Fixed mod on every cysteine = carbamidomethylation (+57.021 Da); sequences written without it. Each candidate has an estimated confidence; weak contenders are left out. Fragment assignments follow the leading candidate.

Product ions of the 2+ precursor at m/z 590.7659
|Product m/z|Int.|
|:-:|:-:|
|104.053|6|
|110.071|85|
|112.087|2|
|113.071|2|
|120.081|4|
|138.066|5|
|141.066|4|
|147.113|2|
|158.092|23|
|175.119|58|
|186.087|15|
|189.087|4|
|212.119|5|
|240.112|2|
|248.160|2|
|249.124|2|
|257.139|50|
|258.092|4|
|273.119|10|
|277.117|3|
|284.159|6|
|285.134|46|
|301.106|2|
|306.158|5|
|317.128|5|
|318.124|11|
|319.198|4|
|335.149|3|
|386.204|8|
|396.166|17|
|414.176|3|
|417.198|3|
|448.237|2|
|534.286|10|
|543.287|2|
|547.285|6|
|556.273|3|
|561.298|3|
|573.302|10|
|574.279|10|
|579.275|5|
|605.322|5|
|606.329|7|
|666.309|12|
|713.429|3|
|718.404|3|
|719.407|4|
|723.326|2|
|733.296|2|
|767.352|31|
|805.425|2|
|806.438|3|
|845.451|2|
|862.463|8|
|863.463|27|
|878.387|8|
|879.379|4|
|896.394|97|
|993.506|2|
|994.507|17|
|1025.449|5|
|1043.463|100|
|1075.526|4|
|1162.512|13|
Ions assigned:
104.05 → imm M
110.07 → imm H
112.09 → imm R-NH3
120.08 → imm F
158.09 → y1-NH3+
175.12 → y1+
189.09 → TS internal
249.12 → FE-CO internal
257.14 → a2+
277.12 → FE internal
285.13 → b2+
318.12 → y2-NH3+
335.15 → y2+
396.17 → b3-H2O+
414.18 → b3+
448.24 → y3+
579.28 → y4+
666.31 → y5+
733.30 → b6+
767.35 → y6+
878.39 → y7-H2O+
896.39 → y7+
1025.45 → y8-H2O+
1043.46 → y8+
Top candidate: HFETSMICR - confident, 99%
PTMs: only the fixed ones
Molecular formula: C49H77N15O15S2
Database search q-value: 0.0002
Measured neutral mass: 1179.517 Da

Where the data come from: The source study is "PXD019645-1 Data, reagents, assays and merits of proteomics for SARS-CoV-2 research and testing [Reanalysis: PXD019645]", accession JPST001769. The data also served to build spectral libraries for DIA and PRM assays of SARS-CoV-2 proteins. Peptides were generated by digestion with trypsin. Spectra were acquired on Orbitrap Fusion Lumos.